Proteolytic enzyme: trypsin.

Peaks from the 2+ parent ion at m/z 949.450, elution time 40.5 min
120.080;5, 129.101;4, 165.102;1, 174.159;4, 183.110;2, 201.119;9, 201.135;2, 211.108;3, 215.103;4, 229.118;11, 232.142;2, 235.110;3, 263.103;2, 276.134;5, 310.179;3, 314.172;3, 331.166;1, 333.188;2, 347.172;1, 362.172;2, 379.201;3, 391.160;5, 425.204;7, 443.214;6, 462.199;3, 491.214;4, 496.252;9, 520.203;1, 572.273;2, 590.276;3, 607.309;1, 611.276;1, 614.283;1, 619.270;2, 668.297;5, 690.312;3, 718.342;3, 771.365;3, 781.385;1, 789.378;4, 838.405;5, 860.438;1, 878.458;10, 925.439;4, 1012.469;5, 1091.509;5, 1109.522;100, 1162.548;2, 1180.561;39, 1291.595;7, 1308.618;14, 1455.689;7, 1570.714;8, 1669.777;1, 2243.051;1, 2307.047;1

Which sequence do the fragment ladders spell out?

The precursor sits at m/z 949.450 with charge 2+, so the neutral mass is 1896.885 Da.

y-ion series, C-terminus onward, starting at 19.018 (water plus a proton):
y2 232.142: +213.124 = maybe G + R, or N + V; order not shown
y3 333.188: +101.046 = T
y4 496.252: +163.064 = Y
y5 611.276: +115.024 = D
y6 668.297: +57.021 = G
y7 781.385: +113.088 = L/I
y8 838.405: +57.020 = G
y9 925.439: +87.034 = S
y10 1012.469: +87.030 = S
y11 1109.522: +97.053 = P
y12 1180.561: +71.039 = A
y13 1308.618: +128.057 = Q
y14 1455.689: +147.071 = F
y15 1570.714: +115.025 = D
y16 1669.777: +99.063 = V
Taking the last y ion from MH+ leaves 228.12 = maybe D + L/I, or E + V; order not shown

From the N-terminus, the b series, with one proton (1.007) as its origin:
b2 229.118: +228.111 = maybe D + L/I, or E + V, or M + P; order not shown
b4 443.214: +214.096 = maybe D + V; order not shown
b5 590.276: +147.062 = F
b6 718.342: +128.066 = Q
b7 789.378: +71.036 = A

That gives [228.111]VDFQAPSSGLGDYT[213.124]; these steps do not settle the rest. L stands for leucine or isoleucine, which have the same mass.

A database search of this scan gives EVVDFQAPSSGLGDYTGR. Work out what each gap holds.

228.111: EV, 228.111 by calculation
213.124: GR, 213.123 by calculation
Whole peptide: calculated 1896.885 Da, measured 1896.885.

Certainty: firm
Peaks accounted for:
232.14: y2 +GR
333.19: y3 +T
496.25: y4 +Y
611.28: y5 +D
668.30: y6 +G
781.39: y7 +L
838.41: y8 +G
925.44: y9 +S
1012.47: y10 +S
1109.52: y11 +P
1180.56: y12 +A
1308.62: y13 +Q
1455.69: y14 +F
1570.71: y15 +D
1669.78: y16 +V
229.12: b2 +EV
443.21: b4 +VD
590.28: b5 +F
718.34: b6 +Q
789.38: b7 +A
1091.51: y11-H2O
1162.55: y12-H2O
1291.60: y13-NH3
211.11: b2-H2O
310.18: b3-H2O
425.20: b4-H2O
572.27: b5-H2O
771.37: b7-H2O
215.10: VD internal
235.11: DF-CO internal
263.10: DF internal
276.13: FQ internal
314.17: VVD internal
347.17: FQA internal
362.17: VDF internal
391.16: DFQ internal
462.20: DFQA internal
120.08: F immonium